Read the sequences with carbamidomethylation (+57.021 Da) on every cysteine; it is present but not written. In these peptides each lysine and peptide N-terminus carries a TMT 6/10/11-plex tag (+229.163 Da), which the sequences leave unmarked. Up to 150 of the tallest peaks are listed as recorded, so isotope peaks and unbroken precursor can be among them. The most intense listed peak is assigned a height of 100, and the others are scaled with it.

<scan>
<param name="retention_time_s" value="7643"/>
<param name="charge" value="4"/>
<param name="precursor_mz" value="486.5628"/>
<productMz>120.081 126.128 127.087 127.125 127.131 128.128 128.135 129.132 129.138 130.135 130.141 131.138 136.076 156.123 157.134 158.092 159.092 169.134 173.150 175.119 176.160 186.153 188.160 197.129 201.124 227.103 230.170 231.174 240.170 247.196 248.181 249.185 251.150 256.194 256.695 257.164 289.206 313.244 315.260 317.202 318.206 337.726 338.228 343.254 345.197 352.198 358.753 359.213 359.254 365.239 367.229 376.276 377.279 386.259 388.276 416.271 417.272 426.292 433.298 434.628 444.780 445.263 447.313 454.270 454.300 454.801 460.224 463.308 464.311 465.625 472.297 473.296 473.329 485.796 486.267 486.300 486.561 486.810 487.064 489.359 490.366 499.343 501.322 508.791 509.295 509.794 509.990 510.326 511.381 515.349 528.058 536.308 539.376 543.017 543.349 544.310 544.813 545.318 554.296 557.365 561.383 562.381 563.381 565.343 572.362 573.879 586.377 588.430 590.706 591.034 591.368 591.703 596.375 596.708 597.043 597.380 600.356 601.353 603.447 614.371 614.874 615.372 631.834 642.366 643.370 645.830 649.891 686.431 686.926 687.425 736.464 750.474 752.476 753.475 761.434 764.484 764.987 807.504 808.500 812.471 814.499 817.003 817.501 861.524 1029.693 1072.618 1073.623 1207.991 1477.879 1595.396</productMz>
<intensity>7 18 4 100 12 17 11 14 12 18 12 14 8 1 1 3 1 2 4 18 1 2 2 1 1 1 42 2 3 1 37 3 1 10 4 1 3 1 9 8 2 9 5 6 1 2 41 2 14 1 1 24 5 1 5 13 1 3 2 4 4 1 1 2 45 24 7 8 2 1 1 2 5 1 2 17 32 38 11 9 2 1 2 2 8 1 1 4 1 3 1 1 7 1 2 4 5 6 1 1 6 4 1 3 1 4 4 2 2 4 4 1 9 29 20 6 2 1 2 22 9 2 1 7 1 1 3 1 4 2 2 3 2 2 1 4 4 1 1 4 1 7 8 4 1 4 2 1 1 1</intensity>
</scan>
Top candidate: SVPELKDALKR
Chance of being right: 95%
Theoretical neutral mass: 1942.2184 Da | Intensity explained: 51% | Cleavages seen: 6 of 10 | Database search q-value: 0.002 | Taxon: Homo sapiens | Residues the ladder does not order: P3-E4, L5-D7, L9-K10
Peak labels:
y1 175.119
y4²⁺ 358.753
y7³⁺ 434.628
y9²⁺ 764.484
y9³⁺ 509.990
y10³⁺ 543.017
b1 317.202
b2 416.271
b4 642.366
b7²⁺ 614.371
b8²⁺ 649.891
y1-NH3 158.092
y2-NH3 515.349
y5-NH3 814.499
y6-NH3²⁺ 586.377
a1 289.206
a2 388.276
parent⁴⁺ 486.561
internal-PELKD 812.471
whole tag 230.170
reporter 126.128
reporter 127.125
reporter 127.131
reporter 128.128
reporter 128.135
reporter 129.132
reporter 129.138
reporter 130.135
reporter 130.141
reporter 131.138
whole tag isotope 231.174
b1 isotope 318.206
y4²⁺ isotope 359.254
b2 isotope 417.272
parent⁴⁺ isotope 486.810
parent⁴⁺ 2nd isotope 487.064
y10³⁺ isotope 543.349
b7²⁺ isotope 614.874
b7²⁺ 2nd isotope 615.372
b4 isotope 643.370
y9²⁺ isotope 764.987

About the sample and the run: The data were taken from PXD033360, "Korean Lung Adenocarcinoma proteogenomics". The sample was taken from Homo sapiens. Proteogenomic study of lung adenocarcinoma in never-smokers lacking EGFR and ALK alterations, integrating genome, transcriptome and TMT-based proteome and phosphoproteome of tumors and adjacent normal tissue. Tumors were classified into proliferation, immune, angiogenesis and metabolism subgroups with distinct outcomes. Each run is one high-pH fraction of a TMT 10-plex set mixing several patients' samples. Sample details: material: lung tissue; clinical group: never-smoker lung adenocarcinoma without EGFR or ALK alteration; extract: tryptic peptides, high-pH reversed-phase fraction, global proteome; fraction: 22. Proteins were proteolysed with trypsin. Instrument: Q Exactive, HCD.